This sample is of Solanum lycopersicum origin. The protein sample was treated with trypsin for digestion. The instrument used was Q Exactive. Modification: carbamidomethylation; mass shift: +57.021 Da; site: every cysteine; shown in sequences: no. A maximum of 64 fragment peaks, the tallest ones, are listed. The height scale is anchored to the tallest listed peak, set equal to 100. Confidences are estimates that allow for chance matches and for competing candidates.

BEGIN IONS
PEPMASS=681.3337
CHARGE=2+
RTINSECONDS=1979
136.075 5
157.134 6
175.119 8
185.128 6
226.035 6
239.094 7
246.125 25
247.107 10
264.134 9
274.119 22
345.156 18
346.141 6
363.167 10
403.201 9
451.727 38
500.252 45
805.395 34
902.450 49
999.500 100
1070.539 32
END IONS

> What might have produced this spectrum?
QYAPPPQQNYR
P(correct): 99%
Other contenders: none

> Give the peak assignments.
136.075 imm(Y), 175.119 y1, 264.134 a2, 274.119 b2-H2O, 345.156 b3-H2O, 346.141 b3-NH3, 363.167 b3, 403.201 y6^2, 451.727 y7^2, 500.252 y8^2, 805.395 y6, 902.450 y7, 999.500 y8, 1070.539 y9

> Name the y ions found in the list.
y1, y6, y7, y8 and y9.